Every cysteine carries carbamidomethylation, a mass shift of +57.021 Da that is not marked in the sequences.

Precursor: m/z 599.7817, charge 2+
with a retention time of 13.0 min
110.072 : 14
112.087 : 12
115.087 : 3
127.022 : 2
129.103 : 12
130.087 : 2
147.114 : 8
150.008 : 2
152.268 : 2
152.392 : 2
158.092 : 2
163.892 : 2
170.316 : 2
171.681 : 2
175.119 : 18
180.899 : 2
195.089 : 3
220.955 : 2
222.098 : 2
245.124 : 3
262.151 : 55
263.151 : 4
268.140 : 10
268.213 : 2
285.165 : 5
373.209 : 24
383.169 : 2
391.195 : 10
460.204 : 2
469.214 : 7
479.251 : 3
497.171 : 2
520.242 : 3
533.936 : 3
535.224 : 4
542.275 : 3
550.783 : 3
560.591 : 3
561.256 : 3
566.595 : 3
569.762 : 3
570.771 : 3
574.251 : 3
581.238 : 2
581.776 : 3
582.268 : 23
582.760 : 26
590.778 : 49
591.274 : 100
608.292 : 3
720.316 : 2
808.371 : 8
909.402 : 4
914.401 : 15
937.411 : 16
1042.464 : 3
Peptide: QRGHEAEESR
Posterior probability: 0.99
Mods: none
Elemental formula: C46H75N19O19
Calculated monoisotopic mass: 1197.5487 Da
Mass error: +0.2 ppm
Intensity explained: 67%
Bond coverage: 7 of 9
Protein: Oxysterol-binding protein 1 (OSBP, P22059)
Residues: 668-677
Organism: Homo sapiens
Neutral mass: 1197.549 Da
Explained peaks: 110.072 is H immonium; 112.087 is R-NH3 immonium; 158.092 is y1-NH3; 175.119 is y1; 195.089 is internal-GH; 245.124 is y2-NH3; 262.151 is y2; 268.140 is b2-NH3; 285.165 is b2; 391.195 is y3; 460.204 is b8-H2O 2+; 469.214 is b8 2+; 479.251 is b4; 520.242 is y4; 574.251 is y5-NH3; 590.778 is precursor-H2O 2+; 591.274 is y5; 608.292 is b5; 720.316 is y6; 808.371 is b7; 914.401 is y8; 937.411 is b8

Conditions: Source species: Homo sapiens. Experimental condition: material: cell line; strain: A2780CP70. Proteins were digested with trypsin. Fragmentation was carried out by HCD.